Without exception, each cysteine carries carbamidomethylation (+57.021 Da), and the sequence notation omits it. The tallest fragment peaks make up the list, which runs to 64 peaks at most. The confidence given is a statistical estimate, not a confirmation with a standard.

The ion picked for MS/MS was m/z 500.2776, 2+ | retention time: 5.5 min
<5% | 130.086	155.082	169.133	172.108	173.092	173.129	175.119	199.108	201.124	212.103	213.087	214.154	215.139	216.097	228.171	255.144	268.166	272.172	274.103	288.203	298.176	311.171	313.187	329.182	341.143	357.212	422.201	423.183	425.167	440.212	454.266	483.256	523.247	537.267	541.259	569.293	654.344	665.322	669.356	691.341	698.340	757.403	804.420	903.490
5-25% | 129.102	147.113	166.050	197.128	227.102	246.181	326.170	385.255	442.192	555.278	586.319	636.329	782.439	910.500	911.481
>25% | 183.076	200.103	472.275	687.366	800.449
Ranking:
1. AQLTNPEVK | very high, 99%
Mods: none
Elemental formula: C43H74N12O15
Intensity explained: 83%
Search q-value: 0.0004
Neutral mass: 998.541 Da
What each peak is: y1-H2O = 129.102 | y1-NH3 = 130.086 | y1 = 147.113 | a2 = 172.108 | b2-NH3 = 183.076 | int. LT-H2O = 197.128 | int. PE-CO = 199.108 | b2 = 200.103 | int. NP = 212.103 | int. LT = 215.139 | int. TN = 216.097 | int. PE = 227.102 | y2-H2O = 228.171 | y2 = 246.181 | int. LTN-H2O = 311.171 | b3 = 313.187 | int. PEV = 326.170 | int. LTN = 329.182 | int. NPE = 341.143 | y3-H2O = 357.212 | int. NPEV = 440.212 | int. TNPE = 442.192 | y4-H2O = 454.266 | y4 = 472.275 | y5-NH3 = 569.293 | y5 = 586.319 | y6-H2O = 669.356 | y6 = 687.366 | y7-H2O = 782.439 | y7 = 800.449 | y8-H2O = 910.500 | y8-NH3 = 911.481

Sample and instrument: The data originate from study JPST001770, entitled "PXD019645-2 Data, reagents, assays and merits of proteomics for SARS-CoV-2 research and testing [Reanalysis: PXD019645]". Digest: trypsin. Which instrument? Orbitrap Fusion Lumos.